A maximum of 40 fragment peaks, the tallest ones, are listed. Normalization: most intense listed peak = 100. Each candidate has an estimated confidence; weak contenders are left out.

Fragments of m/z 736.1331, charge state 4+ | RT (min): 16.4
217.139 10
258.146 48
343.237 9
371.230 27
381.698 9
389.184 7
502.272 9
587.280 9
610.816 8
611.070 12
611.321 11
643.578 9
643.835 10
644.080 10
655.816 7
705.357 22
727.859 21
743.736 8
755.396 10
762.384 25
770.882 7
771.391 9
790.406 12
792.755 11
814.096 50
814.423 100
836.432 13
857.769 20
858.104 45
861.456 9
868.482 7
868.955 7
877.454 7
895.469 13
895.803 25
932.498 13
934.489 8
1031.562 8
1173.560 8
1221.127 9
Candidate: SGIIMPDTAKEKPQEGEVVAVGPGKM(ox)EK
Confidence: probable, 90%
Modified residues: oxidation on M26
Elemental formula: C126H213N33O43S2
Calculated mass: 2940.4936 Da
Precursor mass error: +3.3 ppm
Cleavages seen: 8 of 27
Protein match: Co-chaperonin GroES (groES, A0A8S0XB40)
Location: 23-50
Taxon: Acididesulfobacillus acetoxydans
Observed mass: 2940.503 Da
Residues the ladder does not order: S1-I3, P6-V18, P23-K28
Peak labels:
  814.423 y23^3+ isotope
  814.096 y23^3+
  258.146 b3
  858.104 y24^3+ isotope
  371.230 b4
  762.384 y7
  895.803 y25^3+ isotope
  705.357 y6
  857.769 y24^3+
  932.498 y9
  895.469 y25^3+
  861.456 y8
  343.237 a4
  381.698 y7^2+
  502.272 b5
  1031.562 y10

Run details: The sample derives from Acididesulfobacillus acetoxydans. Recorded for this sample: strain: DSM 29876; material: cells; medium: anoxic basal medium with glycerol and yeast extract; time: mid-exponential phase; treatment: nitrate as electron acceptor (20 mM nitrate). Enzymatic digestion was performed using trypsin. Instrument: Orbitrap Exploris 480, HCD.